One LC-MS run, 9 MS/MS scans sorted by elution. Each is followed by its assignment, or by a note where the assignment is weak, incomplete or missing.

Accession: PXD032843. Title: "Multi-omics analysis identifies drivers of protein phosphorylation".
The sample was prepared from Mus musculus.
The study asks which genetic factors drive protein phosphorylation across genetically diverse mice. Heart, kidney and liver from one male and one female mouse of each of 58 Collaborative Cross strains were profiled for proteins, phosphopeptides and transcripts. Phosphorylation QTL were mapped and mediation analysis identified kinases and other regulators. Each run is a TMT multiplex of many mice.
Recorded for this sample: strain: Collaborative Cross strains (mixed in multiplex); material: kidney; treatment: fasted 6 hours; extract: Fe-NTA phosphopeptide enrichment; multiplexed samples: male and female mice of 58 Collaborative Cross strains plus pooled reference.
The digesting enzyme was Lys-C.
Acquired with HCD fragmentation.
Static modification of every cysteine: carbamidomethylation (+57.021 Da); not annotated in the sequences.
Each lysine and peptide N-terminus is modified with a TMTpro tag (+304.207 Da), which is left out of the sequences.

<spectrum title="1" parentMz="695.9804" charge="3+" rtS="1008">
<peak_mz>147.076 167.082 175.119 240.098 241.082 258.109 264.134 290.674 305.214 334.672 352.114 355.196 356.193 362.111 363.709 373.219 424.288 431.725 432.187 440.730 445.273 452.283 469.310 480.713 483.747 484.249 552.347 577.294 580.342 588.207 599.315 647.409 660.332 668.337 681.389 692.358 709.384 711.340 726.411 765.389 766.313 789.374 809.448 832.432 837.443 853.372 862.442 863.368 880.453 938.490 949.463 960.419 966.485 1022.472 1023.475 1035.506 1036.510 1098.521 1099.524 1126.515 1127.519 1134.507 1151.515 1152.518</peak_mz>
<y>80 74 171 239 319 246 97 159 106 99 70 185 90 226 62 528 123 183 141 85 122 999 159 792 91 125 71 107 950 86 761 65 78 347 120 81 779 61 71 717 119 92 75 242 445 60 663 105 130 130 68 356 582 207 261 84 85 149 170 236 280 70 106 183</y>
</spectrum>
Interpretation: FQEQECPPS[Phospho]PEPTR
ID confidence: 99%
Other contenders: none close
Precursor error: -0.3 ppm | Matched intensity: 81% | Source protein: Ras-related protein R-Ras2 (Rras2, P62071)
Assigned peaks: 175.119 (y1), 240.098 (internal QE-H2O), 258.109 (internal QE), 305.214 (whole tag), 334.672 (y6-H3PO4^2+), 356.193 (y3-NH3), 362.111 (internal PPS[Phospho]), 373.219 (y3), 424.288 (a1), 431.725 (y8-H3PO4^2+), 432.187 (y7^2+), 452.283 (b1), 480.713 (y8^2+), 484.249 (y4-H2O), 552.347 (a2), 580.342 (b2), 588.207 (internal PPS[Phospho]PE), 599.315 (y5), 668.337 (y6-H3PO4), 681.389 (a3), 692.358 (b3-NH3), 709.384 (b3), 765.389 (y7-H3PO4), 766.313 (y6), 809.448 (a4), 837.443 (b4), 862.442 (y8-H3PO4), 863.368 (y7), 938.490 (a5), 949.463 (b5-NH3), 960.419 (y8), 966.485 (b5), 1022.472 (y9-H3PO4), 1023.475 (y9-H3PO4 iso1), 1098.521 (a6), 1099.524 (a6 iso1), 1126.515 (b6), 1127.519 (b6 iso1), 1151.515 (y10-H3PO4)

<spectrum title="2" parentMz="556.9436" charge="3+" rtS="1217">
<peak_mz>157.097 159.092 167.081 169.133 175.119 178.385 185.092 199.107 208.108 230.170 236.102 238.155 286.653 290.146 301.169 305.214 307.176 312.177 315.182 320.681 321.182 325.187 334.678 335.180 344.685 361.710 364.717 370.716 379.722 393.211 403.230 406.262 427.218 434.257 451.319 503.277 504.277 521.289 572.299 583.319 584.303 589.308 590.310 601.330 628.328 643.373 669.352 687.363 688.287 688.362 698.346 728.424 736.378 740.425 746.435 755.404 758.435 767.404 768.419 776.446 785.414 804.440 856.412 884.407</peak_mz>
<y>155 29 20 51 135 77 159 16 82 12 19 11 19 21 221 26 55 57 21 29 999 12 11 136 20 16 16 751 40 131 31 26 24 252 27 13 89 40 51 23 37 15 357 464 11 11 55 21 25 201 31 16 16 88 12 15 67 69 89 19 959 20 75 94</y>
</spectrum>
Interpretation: ESS[Phospho]PVPSPTLDR
ID confidence: 95%
Other contenders: none close
Precursor error: -0.2 ppm | Matched intensity: 55% | Source protein: Spectrin beta chain, non-erythrocytic 1 (Sptbn1, Q62261)
Assigned peaks: 157.097 (internal PS-CO), 167.081 (internal PS-H2O), 175.119 (y1), 185.092 (internal PS), 199.107 (internal PT), 290.146 (y2), 301.169 (y5^2+), 305.214 (whole tag), 344.685 (y6^2+), 393.211 (y7^2+), 403.230 (y3), 406.262 (a1), 427.218 (internal PTLD), 434.257 (b1), 503.277 (b2-H2O), 504.277 (y4), 521.289 (b2), 583.319 (y5-H2O), 584.303 (y5-NH3), 590.310 (b3-H3PO4), 601.330 (y5), 687.363 (b4-H3PO4), 688.287 (b3), 688.362 (y6), 767.404 (y7-H2O), 785.414 (y7), 856.412 (a5), 884.407 (b5)

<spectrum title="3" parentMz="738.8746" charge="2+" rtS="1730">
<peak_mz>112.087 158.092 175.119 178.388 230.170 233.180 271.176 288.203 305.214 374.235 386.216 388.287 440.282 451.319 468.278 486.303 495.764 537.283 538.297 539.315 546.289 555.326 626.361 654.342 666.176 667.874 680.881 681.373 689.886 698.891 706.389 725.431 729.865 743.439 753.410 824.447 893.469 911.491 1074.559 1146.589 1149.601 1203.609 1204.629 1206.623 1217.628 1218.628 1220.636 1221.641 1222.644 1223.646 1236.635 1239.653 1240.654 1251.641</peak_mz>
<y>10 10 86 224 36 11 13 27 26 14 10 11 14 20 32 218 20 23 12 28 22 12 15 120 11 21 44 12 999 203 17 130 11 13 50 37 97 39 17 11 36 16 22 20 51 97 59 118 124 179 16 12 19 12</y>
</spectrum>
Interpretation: YADVAS[Phospho]PTLR
ID confidence: 99%
Other contenders: none close
Precursor error: +0.0 ppm | Matched intensity: 56% | Source protein: Neuron navigator 2 (Nav2, V9GXT3)
Assigned peaks: 112.087 (immonium R-NH3), 158.092 (y1-NH3), 175.119 (y1), 271.176 (y2-NH3), 288.203 (y2), 305.214 (whole tag), 440.282 (a1), 468.278 (b1), 486.303 (y4), 539.315 (b2), 555.326 (y5-H3PO4), 654.342 (b3), 689.886 (precursor-H3PO4^2+), 725.431 (y7-H3PO4), 729.865 (precursor-H2O^2+), 753.410 (b4), 824.447 (b5), 893.469 (b6-H3PO4), 911.491 (y9-H3PO4)

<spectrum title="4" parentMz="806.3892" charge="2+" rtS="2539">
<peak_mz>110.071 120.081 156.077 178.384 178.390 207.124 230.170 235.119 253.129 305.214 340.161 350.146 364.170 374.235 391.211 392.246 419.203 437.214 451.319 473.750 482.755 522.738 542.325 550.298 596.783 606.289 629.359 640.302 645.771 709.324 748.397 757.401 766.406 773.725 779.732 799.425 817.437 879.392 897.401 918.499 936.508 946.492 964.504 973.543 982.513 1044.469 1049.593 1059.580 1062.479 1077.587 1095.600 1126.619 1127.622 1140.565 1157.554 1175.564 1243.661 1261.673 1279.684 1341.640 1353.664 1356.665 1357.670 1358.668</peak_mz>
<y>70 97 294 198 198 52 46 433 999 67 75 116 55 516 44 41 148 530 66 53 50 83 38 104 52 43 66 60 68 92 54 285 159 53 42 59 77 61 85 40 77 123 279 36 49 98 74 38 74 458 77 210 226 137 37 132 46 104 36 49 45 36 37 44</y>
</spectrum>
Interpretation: S[Phospho]PASSTFLPSPH
ID confidence: 99%
Other contenders: none close
Precursor error: -1.7 ppm | Matched intensity: 60% | Source protein: Tensin-1 (Tns1, E9Q0S6)
Assigned peaks: 110.071 (immonium H), 120.081 (immonium F), 156.077 (y1), 235.119 (y2-H2O), 253.129 (y2), 305.214 (whole tag), 340.161 (y3), 419.203 (y4-H2O), 437.214 (y4), 542.325 (b3-H3PO4), 550.298 (y5), 629.359 (b4-H3PO4), 640.302 (b3), 709.324 (b4-H2O), 757.401 (precursor-H3PO4^2+), 817.437 (b6-H3PO4), 897.401 (b6-H2O), 964.504 (b7-H3PO4), 1044.469 (b7-H2O), 1062.479 (b7), 1077.587 (b8-H3PO4), 1140.565 (y11), 1157.554 (b8-H2O), 1175.564 (b8), 1261.673 (b10-H3PO4), 1341.640 (b10-H2O)

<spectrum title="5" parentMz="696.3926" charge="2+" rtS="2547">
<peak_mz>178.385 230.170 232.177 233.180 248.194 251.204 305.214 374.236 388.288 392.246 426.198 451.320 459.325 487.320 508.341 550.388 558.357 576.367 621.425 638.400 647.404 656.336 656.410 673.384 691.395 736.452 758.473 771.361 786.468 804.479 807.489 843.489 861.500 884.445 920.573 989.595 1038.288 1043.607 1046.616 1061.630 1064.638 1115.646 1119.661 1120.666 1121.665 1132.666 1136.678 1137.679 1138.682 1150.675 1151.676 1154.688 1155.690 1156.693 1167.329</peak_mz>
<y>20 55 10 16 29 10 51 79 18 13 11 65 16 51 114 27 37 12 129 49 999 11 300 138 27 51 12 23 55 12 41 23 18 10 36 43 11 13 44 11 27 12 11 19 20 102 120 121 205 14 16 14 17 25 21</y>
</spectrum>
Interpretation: S[Phospho]LADIGK
ID confidence: 99%
Other contenders: none close
Precursor error: -0.8 ppm | Matched intensity: 53%
Assigned peaks: 305.214 (whole tag), 451.320 (y1), 487.320 (b2-H3PO4), 508.341 (y2), 558.357 (b3-H3PO4), 621.425 (y3), 647.404 (precursor-H3PO4^2+), 656.336 (b3), 673.384 (b4-H3PO4), 736.452 (y4), 771.361 (b4), 786.468 (b5-H3PO4), 807.489 (y5), 843.489 (b6-H3PO4), 884.445 (b5), 920.573 (y6)

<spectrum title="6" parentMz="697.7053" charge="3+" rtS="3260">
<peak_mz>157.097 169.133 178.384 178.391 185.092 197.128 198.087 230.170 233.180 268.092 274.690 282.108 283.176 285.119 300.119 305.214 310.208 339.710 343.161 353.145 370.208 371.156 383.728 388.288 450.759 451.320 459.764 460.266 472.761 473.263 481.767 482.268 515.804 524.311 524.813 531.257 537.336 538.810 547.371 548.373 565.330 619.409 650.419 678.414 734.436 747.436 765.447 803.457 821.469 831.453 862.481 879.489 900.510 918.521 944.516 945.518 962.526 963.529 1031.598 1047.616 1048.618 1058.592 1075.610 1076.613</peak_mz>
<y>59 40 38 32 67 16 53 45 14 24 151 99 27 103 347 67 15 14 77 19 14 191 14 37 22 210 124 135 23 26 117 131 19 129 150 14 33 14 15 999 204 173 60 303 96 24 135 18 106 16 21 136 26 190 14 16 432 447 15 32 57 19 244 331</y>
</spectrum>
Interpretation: PYISNT[Phospho]LPSDAPK
ID confidence: 98%
Other contenders: none close
Precursor error: -0.3 ppm | Matched intensity: 75% | Source protein: Cordon-bleu protein-like 1 (Cobll1, Q3UMF0)
Assigned peaks: 157.097 (internal PS-CO), 185.092 (internal PS), 274.690 (y2^2+), 282.108 (internal PSD-H2O), 300.119 (internal PSD), 305.214 (whole tag), 310.208 (y3^2+), 371.156 (internal PSDA), 450.759 (y6-H2O^2+), 451.320 (y1), 459.764 (y6^2+), 460.266 (y6^2+ iso1), 537.336 (a2), 548.373 (y2), 565.330 (b2), 619.409 (y3), 650.419 (a3), 678.414 (b3), 734.436 (y4), 747.436 (b4-H2O), 765.447 (b4), 803.457 (y5-H2O), 821.469 (y5), 879.489 (b5), 900.510 (y6-H2O), 918.521 (y6), 962.526 (b6-H3PO4), 963.529 (b6-H3PO4 iso1), 1031.598 (y7), 1075.610 (b7-H3PO4)

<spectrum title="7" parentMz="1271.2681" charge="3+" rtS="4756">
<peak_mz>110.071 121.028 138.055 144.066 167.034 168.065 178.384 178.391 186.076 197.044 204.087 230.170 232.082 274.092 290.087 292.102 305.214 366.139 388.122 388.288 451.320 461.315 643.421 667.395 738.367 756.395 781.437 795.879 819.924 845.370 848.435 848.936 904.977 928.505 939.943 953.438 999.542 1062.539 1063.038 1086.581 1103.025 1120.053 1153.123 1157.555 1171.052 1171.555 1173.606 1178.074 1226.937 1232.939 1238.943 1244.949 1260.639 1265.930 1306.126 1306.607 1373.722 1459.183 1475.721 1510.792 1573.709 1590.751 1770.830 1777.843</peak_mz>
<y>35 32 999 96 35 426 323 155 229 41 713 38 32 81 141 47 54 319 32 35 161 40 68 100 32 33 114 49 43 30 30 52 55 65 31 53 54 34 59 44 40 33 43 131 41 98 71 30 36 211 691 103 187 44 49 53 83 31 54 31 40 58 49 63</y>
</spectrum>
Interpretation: RLS[Phospho]ENNCSLDDWEIGAGHLSSSAFNSEK
ID confidence: 55%
Other contenders: RLSENNCS[Phospho]LDDWEIGAGHLSSSAFNSEK (confidence 40%)
Too few site-determining ions to place the modification firmly.
Source protein: LIM domain and actin-binding protein 1 (Lima1, Q9ERG0)
Assigned peaks (best match): 110.071 (immonium H), 305.214 (whole tag), 451.320 (y1), 461.315 (b1), 643.421 (b3-H3PO4), 667.395 (y3), 738.367 (b10-H3PO4^2+), 781.437 (y4), 795.879 (b11-H3PO4^2+), 819.924 (y13^2+), 848.435 (y14^2+), 848.936 (y14^2+ iso1), 904.977 (y15^2+), 928.505 (y5), 953.438 (b13-H3PO4^2+), 999.542 (y6), 1062.539 (y17^2+), 1063.038 (y17^2+ iso1), 1086.581 (y7), 1120.053 (y18^2+), 1171.052 (b18-H3PO4^2+), 1171.555 (b18-H3PO4^2+ iso1), 1173.606 (y8), 1260.639 (y9), 1373.722 (y10), 1475.721 (b10-H3PO4), 1510.792 (y11), 1573.709 (b10), 1590.751 (b11-H3PO4)

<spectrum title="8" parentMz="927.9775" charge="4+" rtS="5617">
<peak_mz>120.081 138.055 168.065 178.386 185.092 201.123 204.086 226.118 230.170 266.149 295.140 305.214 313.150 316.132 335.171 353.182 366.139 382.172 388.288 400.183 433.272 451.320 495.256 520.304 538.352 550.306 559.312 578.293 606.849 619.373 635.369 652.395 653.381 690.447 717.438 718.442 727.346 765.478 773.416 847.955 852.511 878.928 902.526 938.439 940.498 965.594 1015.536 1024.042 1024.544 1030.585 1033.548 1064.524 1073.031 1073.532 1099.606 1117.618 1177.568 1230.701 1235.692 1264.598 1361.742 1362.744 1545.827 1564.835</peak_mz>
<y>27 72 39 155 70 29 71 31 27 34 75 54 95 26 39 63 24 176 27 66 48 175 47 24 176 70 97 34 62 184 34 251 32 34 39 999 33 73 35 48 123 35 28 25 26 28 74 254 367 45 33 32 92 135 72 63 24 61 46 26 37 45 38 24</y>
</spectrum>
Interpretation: QSVVPSQSLMTTPPASPQSFGS[Phospho]GSLSINSK via the M+1 peak
ID confidence: 45%
Other contenders: QSVVPSQSLMTTPPASPQSFGSGS[Phospho]LSINSK via the M+1 peak (confidence 25%); QSVVPSQSLMTTPPAS[Phospho]PQSFGSGSLSINSK via the M+1 peak (confidence 10%); QSVVPSQSLMTTPPASPQS[Phospho]FGSGSLSINSK via the M+1 peak (confidence 10%)
Too few site-determining ions to place the modification firmly.
Source protein: Protein 4.1 (Epb41, A0A068WAQ5)
Assigned peaks (best match): 120.081 (immonium F), 185.092 (internal PS), 201.123 (internal SL), 226.118 (internal PQ), 266.149 (internal PPA), 295.140 (internal PSQ-H2O), 305.214 (whole tag), 313.150 (internal PSQ), 353.182 (internal PPAS), 400.183 (internal PSQS), 433.272 (b1), 451.320 (y1), 520.304 (b2), 538.352 (y2), 578.293 (internal PPASPQ), 619.373 (b3), 635.369 (y3-NH3), 652.395 (y3), 690.447 (a4), 718.442 (b4), 765.478 (y4), 847.955 (y14-H3PO4^2+), 852.511 (y5), 902.526 (b6), 965.594 (y6), 1024.042 (y18-H3PO4^2+), 1024.544 (y18-H3PO4^2+ iso1), 1030.585 (b7), 1064.524 (y18-NH3^2+), 1073.031 (y18^2+), 1073.532 (y18^2+ iso1), 1099.606 (b8-H2O), 1117.618 (b8), 1230.701 (b9), 1235.692 (y10-H3PO4), 1361.742 (b10), 1362.744 (b10 iso1), 1545.827 (b12-H2O)

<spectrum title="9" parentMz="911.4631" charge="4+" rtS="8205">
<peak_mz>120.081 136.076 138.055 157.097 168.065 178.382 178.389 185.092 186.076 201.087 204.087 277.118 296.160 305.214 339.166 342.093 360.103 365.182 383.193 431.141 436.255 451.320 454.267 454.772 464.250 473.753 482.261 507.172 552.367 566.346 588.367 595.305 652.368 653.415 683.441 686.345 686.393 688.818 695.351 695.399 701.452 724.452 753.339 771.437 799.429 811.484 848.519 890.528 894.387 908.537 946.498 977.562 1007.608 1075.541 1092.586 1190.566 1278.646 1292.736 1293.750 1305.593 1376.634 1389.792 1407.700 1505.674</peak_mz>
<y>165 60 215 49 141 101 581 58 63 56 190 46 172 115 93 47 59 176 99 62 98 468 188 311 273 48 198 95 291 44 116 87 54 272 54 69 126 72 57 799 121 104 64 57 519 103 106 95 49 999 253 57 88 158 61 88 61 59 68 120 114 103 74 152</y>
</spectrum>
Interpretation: TS[Phospho]LLFEDDAESGSSLFGLPPTSVPSATTK
ID confidence: 80%
Other contenders: T[Phospho]SLLFEDDAESGSSLFGLPPTSVPSATTK (confidence 15%)
Too few site-determining ions to place the modification firmly.
Source protein: WASH complex subunit 2 (Washc2, Q6PGL7)
Assigned peaks (best match): 120.081 (immonium F), 157.097 (internal PS-CO), 185.092 (internal PS), 201.087 (internal AE), 277.118 (internal FE), 296.160 (internal PPT), 305.214 (whole tag), 342.093 (internal EDD-H2O), 360.103 (internal EDD), 383.193 (internal PPTS), 431.141 (internal EDDA), 451.320 (y1), 454.772 (y6^2+), 482.261 (internal PPTSV), 507.172 (internal FEDD), 552.367 (y2), 588.367 (b3-H3PO4), 653.415 (y3), 686.345 (b3), 686.393 (y11-H2O^2+), 695.399 (y11^2+), 701.452 (b4-H3PO4), 724.452 (y4), 771.437 (a4), 799.429 (b4), 811.484 (y5), 848.519 (b5-H3PO4), 890.528 (y6-H2O), 908.537 (y6), 946.498 (b5), 977.562 (b6-H3PO4), 1007.608 (y7), 1075.541 (b6), 1092.586 (b7-H3PO4), 1190.566 (b7), 1278.646 (b9-H3PO4), 1292.736 (y10), 1293.750 (y10 iso1), 1305.593 (b8), 1376.634 (b9), 1389.792 (y11), 1407.700 (b10-H3PO4), 1505.674 (b10)